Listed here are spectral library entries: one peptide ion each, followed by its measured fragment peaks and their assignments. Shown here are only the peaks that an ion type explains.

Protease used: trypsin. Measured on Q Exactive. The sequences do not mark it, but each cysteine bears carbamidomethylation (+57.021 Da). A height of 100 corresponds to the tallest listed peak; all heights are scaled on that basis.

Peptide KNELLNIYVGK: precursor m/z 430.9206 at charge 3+
101.107	5 a1
102.055	4 imm(E)
129.103	57 y1-H2O
130.087	20 y1-NH3
136.076	70 imm(Y)
147.113	27 y1
186.124	20 y2-H2O
187.108	7 y2-NH3
200.140	17 internal-LN-CO
204.135	100 y2
226.120	9 b2-NH3
228.135	17 internal-LN
235.145	22 internal-YV-CO
243.147	12 b2
244.094	14 internal-NE
249.161	8 internal-IY-CO
263.140	5 internal-YV
277.157	8 internal-IY
303.203	47 y3
339.167	3 internal-NEL-H2O
354.178	8 b3-H2O
355.160	7 b3-NH3
357.179	14 internal-NEL
372.189	19 b3
391.199	10 internal-NIY
457.279	8 a4
466.267	32 y4
468.247	16 b4-NH3
485.273	38 b4
570.361	4 a5
579.355	6 y5
580.347	4 b5-H2O
581.331	4 b5-NH3
598.360	11 b5
693.395	4 y6
695.374	11 b6-NH3
712.399	6 b6
Probability correct: 0.99

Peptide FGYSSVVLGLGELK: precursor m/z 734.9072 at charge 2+
120.081	56 imm(F)
129.103	10 y1-H2O
130.086	6 y1-NH3
136.076	100 imm(Y)
143.118	2 internal-LG-CO
147.113	6 y1
171.113	4 internal-LG
177.103	5 a2
187.071	6 internal-GE
193.098	4 internal-GY-CO
205.097	11 b2
221.092	3 internal-GY
223.109	3 internal-YS-CO
228.134	3 internal-GLG
233.092	2 internal-YS-H2O
242.185	2 y2-H2O
251.102	7 internal-YS
256.129	3 internal-SSV-H2O
260.197	10 y2
270.184	2 internal-VLG
274.140	2 internal-SSV
290.113	2 internal-GYS-H2O
300.155	4 internal-LGE
308.124	2 internal-GYS
357.176	3 internal-GLGE
368.158	3 b3
371.229	2 y3-H2O
389.241	2 y3
446.262	15 y4
559.346	5 y5
616.369	25 y6
729.446	15 y7
828.524	19 y8
927.582	4 y9
1014.612	4 y10
1101.645	8 y11
Probability correct: 0.99

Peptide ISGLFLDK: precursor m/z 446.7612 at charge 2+
120.081	100 imm(F)
129.102	40 y1-H2O
130.087	16 y1-NH3
143.118	3 internal-GL-CO
147.113	30 y1
171.114	3 internal-GL
173.128	17 a2
183.112	2 b2-H2O
201.123	16 b2
233.165	18 internal-LF-CO
240.133	6 b3-H2O
244.130	4 y2-H2O
258.145	33 b3
261.158	12 internal-LF
262.140	29 y2
318.181	13 internal-GLF
375.224	22 y3
376.188	6 internal-FLD
405.213	8 internal-SGLF
518.298	4 b5
522.295	19 y4
692.394	15 y6
779.429	45 y7
Probability correct: 0.99